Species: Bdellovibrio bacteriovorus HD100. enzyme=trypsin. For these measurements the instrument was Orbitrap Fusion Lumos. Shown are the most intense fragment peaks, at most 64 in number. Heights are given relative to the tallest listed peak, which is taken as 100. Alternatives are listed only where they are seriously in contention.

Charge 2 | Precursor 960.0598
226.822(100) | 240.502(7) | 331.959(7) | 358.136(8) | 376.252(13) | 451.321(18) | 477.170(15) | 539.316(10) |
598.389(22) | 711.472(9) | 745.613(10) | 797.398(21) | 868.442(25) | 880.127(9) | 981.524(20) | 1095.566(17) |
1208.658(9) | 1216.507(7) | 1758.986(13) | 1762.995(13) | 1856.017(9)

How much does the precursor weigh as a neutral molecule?
1918.105 Da, calculated as (m/z − 1.00728) × 2.

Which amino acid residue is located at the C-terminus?
It is lysine (K).

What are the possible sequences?
[+304.2071]-AYEEALNLLFK[+304.2071]
Chance of being right: 99%

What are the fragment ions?
376.25 b1, 451.32 y1, 539.32 b2, 598.39 y2, 711.47 y3, 797.40 b4, 868.44 b5, 981.52 b6, 1095.57 b7, 1208.66 b8

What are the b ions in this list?
b1, b2, b4, b5, b6, b7 and b8.

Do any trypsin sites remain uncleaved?
Count: 0.